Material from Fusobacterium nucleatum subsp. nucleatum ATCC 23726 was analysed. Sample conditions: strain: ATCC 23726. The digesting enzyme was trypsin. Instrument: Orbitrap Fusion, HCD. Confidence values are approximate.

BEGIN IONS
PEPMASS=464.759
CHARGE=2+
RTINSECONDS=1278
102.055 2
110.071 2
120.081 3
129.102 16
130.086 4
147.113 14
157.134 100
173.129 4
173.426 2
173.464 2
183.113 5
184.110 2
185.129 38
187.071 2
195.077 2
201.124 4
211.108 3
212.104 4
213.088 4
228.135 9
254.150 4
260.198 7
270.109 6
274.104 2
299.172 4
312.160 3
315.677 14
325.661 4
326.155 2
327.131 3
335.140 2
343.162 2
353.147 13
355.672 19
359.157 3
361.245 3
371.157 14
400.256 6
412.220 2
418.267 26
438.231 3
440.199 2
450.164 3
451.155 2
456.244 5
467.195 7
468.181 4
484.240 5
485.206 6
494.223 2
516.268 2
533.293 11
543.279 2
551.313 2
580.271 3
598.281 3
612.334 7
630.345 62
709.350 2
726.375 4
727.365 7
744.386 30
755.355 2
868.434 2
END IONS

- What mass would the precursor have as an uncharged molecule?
  A neutral mass of 927.503 Da follows from (m/z − 1.00728) × 2.

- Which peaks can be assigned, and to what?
    147.113 y1 +K
  260.198 y2 +I
  361.245 y3 +T
  418.267 y4 +G
  533.293 y5 +N[Deamidated]
  630.345 y6 +P
  315.677 y6^2+
  744.386 y7 +N
  185.129 b2 +AL
  299.172 b3 +N
  129.102 y1-H2O
  130.086 y1-NH3
  400.256 y4-H2O
  201.124 y4-NH3^2+
  516.268 y5-NH3
  612.334 y6-H2O
  726.375 y7-H2O
  727.365 y7-NH3
  494.223 b5-NH3
  157.134 a2
  456.244 precursor-NH3^2+
  184.110 int NP-CO
  212.104 int NP
  213.088 int PN[Deamidated]
  228.135 int LN
  270.109 int PN[Deamidated]G
  274.104 int N[Deamidated]GT
  327.131 int NPN[Deamidated]
  371.157 int PN[Deamidated]GT
  484.240 int PN[Deamidated]GTI

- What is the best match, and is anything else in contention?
  ALNPN[Deamidated]GTIK (prob. 99%)

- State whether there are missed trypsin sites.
  There are none.